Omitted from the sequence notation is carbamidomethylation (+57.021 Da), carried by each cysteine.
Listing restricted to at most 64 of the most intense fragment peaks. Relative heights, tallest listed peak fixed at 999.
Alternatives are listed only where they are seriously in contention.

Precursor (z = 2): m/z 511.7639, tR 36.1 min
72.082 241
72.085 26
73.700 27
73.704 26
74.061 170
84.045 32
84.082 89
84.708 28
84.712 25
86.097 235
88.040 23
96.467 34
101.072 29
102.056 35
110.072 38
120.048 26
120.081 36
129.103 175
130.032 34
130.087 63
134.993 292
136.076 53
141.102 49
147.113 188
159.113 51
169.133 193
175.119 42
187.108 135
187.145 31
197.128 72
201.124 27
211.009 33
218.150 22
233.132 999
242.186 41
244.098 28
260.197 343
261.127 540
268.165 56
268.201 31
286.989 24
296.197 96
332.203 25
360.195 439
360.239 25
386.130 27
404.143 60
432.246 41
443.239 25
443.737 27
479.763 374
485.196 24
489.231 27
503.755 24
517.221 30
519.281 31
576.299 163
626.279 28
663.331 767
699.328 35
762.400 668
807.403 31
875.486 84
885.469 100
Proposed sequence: M(ox)LVSGSGDIK, probability 0.99
Chemical formula: C42H75N11O16S; Monoisotopic mass: 1021.5114 Da; Precursor mass error: +1.8 ppm; Cleavages seen: 8 of 9; Precursor neutral mass: 1021.513 Da; Stretches of unproven order: G7-D8
Fragment annotation:
147.113	y1
260.197	y2
432.246	y4
519.281	y5
576.299	y6
663.331	y7
762.400	y8
875.486	y9
261.127	b2
360.195	b3
129.103	y1-H2O
130.087	y1-NH3
242.186	y2-H2O
197.128	b2-CH4SO
296.197	b3-CH4SO
699.328	b8-CH4SO
120.048	a1
233.132	a2
332.203	a3
479.763	p-CH4SO++
159.113	int. VS-CO
187.108	int. VS
72.082	Imm-V
84.082	Imm-K-NH3
86.097	Imm-L/I
88.040	Imm-D

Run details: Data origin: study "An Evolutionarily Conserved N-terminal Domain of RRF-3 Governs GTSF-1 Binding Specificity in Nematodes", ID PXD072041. Species listed for the study: Caenorhabditis briggsae and Pristionchus pacificus. Gravid adult lysate immunoprecipitation; short SDS-PAGE run, in-gel trypsin digestion, StageTip desalting; nano-LC C18 94 min gradient on Q Exactive Plus, top 10 data-dependent acquisition, label-free quantification with MaxQuant. Conditions of this sample: material: whole animals (gravid adults); genotype: wild type; treatment: IgG control (rabbit IgG); time: adult; extract: immunoprecipitation. Peptides were produced with trypsin as the protease. How were the spectra acquired? On Q Exactive Plus, using HCD.